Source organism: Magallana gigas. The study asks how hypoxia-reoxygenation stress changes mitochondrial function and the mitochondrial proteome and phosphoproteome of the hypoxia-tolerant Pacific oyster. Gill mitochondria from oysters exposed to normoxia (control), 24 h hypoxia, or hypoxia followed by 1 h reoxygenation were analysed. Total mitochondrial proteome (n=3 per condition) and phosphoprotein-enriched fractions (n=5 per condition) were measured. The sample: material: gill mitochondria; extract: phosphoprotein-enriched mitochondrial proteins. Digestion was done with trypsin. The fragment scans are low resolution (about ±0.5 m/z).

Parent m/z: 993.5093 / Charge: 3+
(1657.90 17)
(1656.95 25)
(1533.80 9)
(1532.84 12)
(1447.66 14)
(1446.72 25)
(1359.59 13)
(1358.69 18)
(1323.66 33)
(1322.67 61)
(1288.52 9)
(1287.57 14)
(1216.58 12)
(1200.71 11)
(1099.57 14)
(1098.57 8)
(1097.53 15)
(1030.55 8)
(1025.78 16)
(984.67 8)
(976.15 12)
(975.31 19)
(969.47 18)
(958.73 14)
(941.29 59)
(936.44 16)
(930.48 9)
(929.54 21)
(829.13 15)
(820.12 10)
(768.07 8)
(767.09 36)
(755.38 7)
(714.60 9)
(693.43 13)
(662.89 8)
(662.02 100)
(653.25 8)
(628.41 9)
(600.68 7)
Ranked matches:
#1 VSADRLTSVTWTEPIPQGATIQESTYK | fairly high
Modified residues: none
Formula: C131H208N34O45
Monoisotopic mass: 2977.5033 Da
Share of listed intensity explained: 74%
Cleavages seen: 7 of 26
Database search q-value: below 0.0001
Measured neutral mass: 2977.506 Da
Annotation: 662.02 y12++, 755.38 y6, 767.09 y14++, 820.12 b15-H2O++, 829.13 b15++, 929.54 b9, 930.48 b9 iso1, 941.29 b17++, 969.47 y8, 975.31 y17++, 1025.78 y18++, 1030.55 b10, 1097.53 y10, 1098.57 y10 iso1, 1216.58 b11 or y22-H2O++, 1322.67 y12, 1323.66 y12 iso1, 1446.72 b13, 1447.66 b13 iso1, 1532.84 y14, 1533.80 y14 iso1, 1656.95 b15, 1657.90 b15 iso1